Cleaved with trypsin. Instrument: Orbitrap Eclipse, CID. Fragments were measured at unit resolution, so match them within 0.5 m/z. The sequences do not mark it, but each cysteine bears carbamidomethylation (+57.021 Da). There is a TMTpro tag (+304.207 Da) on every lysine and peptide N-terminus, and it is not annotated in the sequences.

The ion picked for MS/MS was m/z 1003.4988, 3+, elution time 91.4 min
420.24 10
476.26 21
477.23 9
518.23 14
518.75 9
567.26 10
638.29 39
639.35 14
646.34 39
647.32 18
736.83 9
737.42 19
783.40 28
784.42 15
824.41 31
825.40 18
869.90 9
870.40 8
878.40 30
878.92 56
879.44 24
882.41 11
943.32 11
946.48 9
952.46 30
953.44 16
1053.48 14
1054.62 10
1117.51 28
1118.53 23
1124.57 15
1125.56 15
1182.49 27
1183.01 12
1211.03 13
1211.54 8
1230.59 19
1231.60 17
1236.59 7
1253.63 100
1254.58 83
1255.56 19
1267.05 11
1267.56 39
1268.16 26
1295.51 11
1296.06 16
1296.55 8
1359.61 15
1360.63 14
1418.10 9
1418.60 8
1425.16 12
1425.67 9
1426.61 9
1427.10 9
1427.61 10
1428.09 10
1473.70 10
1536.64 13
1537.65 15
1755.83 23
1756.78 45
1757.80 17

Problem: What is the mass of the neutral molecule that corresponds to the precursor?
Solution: 3007.475 Da, obtained as 3 × (m/z − 1.00728).

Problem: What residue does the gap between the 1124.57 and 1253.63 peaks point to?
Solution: The difference is 129.06, which corresponds to glutamate (E), residue mass 129.04.

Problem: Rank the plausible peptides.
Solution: DFAWQTAEPADLELNGYHGIGPFR - 0.99

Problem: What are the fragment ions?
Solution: 1253.63 -> b8, 1254.58 -> b8 iso1, 878.92 -> y16(2+), 1267.56 -> b20(2+), 638.29 -> b3, 646.34 -> y6, 824.41 -> b4, 952.46 -> b5, 783.40 -> y7, 1117.51 -> y10, 1182.49 -> b18(2+), 1755.83 -> y16, 1118.53 -> y10 iso1, 476.26 -> y4, 1230.59 -> y11, 647.32 -> y6 iso1, 1231.60 -> y11 iso1, 1296.06 -> b21(2+), 953.44 -> b5 iso1, 1124.57 -> b7, 784.42 -> y7 iso1, 1359.61 -> y12, 1537.65 -> b11 iso1, 639.35 -> b3 iso1, 1053.48 -> b6, 1360.63 -> y12 iso1, 1536.64 -> b11, 1211.03 -> b19(2+), 943.32 -> y17(2+), 420.24 -> b1, 1054.62 -> b6 iso1, 567.26 -> b2, 1418.10 -> b23(2+), 736.83 -> y13(2+), 477.23 -> y4 iso1, 946.48 -> y8, 1236.59 -> b8-NH3

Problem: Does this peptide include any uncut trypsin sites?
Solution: The peptide contains none.